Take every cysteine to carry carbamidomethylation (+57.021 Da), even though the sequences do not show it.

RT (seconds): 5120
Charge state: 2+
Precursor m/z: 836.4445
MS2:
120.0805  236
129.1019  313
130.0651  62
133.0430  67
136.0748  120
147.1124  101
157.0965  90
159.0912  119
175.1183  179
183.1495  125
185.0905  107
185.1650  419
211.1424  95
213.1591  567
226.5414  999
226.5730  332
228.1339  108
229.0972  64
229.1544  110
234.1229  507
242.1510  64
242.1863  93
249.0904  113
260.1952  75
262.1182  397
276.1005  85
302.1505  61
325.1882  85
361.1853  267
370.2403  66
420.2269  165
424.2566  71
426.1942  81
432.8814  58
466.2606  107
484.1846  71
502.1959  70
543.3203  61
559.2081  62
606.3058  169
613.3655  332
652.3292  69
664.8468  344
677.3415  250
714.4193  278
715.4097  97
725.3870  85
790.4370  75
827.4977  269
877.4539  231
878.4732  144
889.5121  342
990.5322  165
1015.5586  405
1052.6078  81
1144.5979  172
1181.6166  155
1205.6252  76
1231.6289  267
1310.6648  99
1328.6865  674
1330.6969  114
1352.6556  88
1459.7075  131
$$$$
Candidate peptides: {"IVMPSEGMLTPIVER": "near certain"}
Formula: C73H126N18O22S2
Source protein: DUF4912 domain-containing protein (CBS1_03535, A0ABX5QUT5)
Neutral mass: 1670.874 Da
Residues whose order the peaks leave open: I1-V2, G7-M8, P11-E14
Annotated peaks:
y1	175.1183
a2	185.1650
b2	213.1591
internal-GML	302.1505
internal-PSEGM	502.1959
y5	613.3655
y12++	664.8468
y6	714.4193
y7	827.4977
y9	1015.5586
y10	1144.5979
y11	1231.6289
y12-H2O	1310.6648
y12	1328.6865
Likely co-fragmented peptide: LKQIADNLGVTM(+15.99)SQLSIAWCLK, 3+, precursor 835.78. Ions: y1 147.1124, b2 242.1863, y2 260.1952, y3 420.2269, y4 606.3058, y5 677.3415, y7 877.4539, b10 1052.6078, y10 1205.6252

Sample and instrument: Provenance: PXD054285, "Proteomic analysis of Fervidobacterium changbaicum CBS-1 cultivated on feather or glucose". This one is from Fervidobacterium changbaicum. Bead-beating protein extraction, short SDS-PAGE migration, single band excision, cysteine alkylation, trypsin digestion; Exploris 480 data-dependent acquisition, label-free spectral counting. Protein cleavage by trypsin. The instrument in this experiment was Orbitrap Exploris 480.